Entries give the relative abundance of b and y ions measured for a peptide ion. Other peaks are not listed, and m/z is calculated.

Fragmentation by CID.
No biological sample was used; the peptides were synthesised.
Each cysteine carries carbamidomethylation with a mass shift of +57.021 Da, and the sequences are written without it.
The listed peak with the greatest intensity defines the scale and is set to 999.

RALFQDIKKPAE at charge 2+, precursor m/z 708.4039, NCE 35
219.098=10 = y(2)
316.150=310 = y(3)
341.230=10 = b(3)
444.245=150 = y(4)
488.298=50 = b(4)
538.293=20 = y(9)(2+)
550.832=120 = b(9)(2+)
572.340=50 = y(5)
594.835=20 = y(10)(2+)
599.359=80 = b(10)(2+)
616.357=60 = b(5)
630.353=10 = y(11)(2+)
634.877=350 = b(11)(2+)
685.424=270 = y(6)
731.383=509 = b(6)
800.451=20 = y(7)
844.468=170 = b(7)
972.562=390 = b(8)
1100.657=999 = b(9)

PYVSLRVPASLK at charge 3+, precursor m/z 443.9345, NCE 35
147.113=20 = y(1)
258.163=10 = y(5)(2+)
261.123=160 = b(2)
358.708=30 = b(6)(2+)
360.192=30 = b(3)
385.748=10 = y(7)(2+)
408.242=20 = b(7)(2+)
485.806=180 = y(9)(2+)
492.287=10 = b(9)(2+)
515.319=40 = y(5)
535.340=999 = y(10)(2+)
592.345=20 = b(11)(2+)
614.387=10 = y(6)
616.872=609 = y(11)(2+)
815.477=10 = b(7)
1070.599=10 = b(10)

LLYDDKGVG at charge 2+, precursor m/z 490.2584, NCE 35
227.175=280 = b(2)
360.224=20 = y(4)
377.174=50 = y(7)(2+)
390.239=50 = b(3)
433.716=20 = y(8)(2+)
452.742=160 = b(8)(2+)
475.251=30 = y(5)
505.266=20 = b(4)
590.278=110 = y(6)
748.388=10 = b(6)
753.341=999 = y(7)
805.409=20 = b(7)
866.425=30 = y(8)

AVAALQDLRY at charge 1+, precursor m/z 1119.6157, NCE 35
338.182=30 = y(2)
426.271=80 = b(5)
451.266=999 = y(3)
554.330=40 = b(6)
566.293=60 = y(4)
669.357=70 = b(7)
694.352=60 = y(5)
782.441=80 = b(8)
807.436=50 = y(6)
878.473=70 = y(7)
938.542=719 = b(9)
949.510=60 = y(8)
1048.579=30 = y(9)

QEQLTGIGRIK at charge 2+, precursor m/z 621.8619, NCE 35
386.167=143 = b(3)
473.319=856 = y(4)
493.311=428 = y(9)(2+)
548.809=428 = b(10)(2+)
557.833=285 = y(10)(2+)
586.404=285 = y(5)
600.299=285 = b(5)
643.425=999 = y(6)
744.473=999 = y(7)
857.557=428 = y(8)
985.615=428 = y(9)
1096.611=143 = b(10)

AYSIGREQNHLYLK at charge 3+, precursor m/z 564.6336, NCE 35
235.108=40 = b(2)
322.140=20 = b(3)
536.344=20 = y(4)
578.778=10 = b(10)(2+)
600.828=10 = y(9)(2+)
629.339=90 = y(10)(2+)
635.320=20 = b(11)(2+)
685.881=140 = y(11)(2+)
716.852=50 = b(12)(2+)
729.397=999 = y(12)(2+)
773.394=100 = b(13)(2+)
810.928=60 = y(13)(2+)

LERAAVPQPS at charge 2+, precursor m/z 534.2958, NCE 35
203.103=300 = y(2)
369.219=10 = b(7)(2+)
428.214=659 = y(4)
433.248=70 = b(8)(2+)
470.272=40 = b(4)
477.754=20 = y(9)(2+)
481.775=110 = b(9)(2+)
527.282=20 = y(5)
541.309=70 = b(5)
640.378=999 = b(6)
737.430=30 = b(7)
825.458=10 = y(8)
865.489=849 = b(8)

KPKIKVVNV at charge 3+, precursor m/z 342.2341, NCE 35
118.086=50 = y(1)
298.218=30 = b(5)(2+)
331.198=140 = y(3)
336.226=400 = y(6)(2+)
397.287=40 = b(7)(2+)
448.800=20 = y(8)(2+)
454.308=999 = b(8)(2+)

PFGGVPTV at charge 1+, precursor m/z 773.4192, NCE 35
245.128=50 = b(2)
302.150=60 = b(3)
316.187=220 = y(3)
359.171=200 = b(4)
415.255=140 = y(4)
458.240=999 = b(5)
529.298=40 = y(6)
555.293=509 = b(6)
656.340=579 = b(7)
676.366=10 = y(7)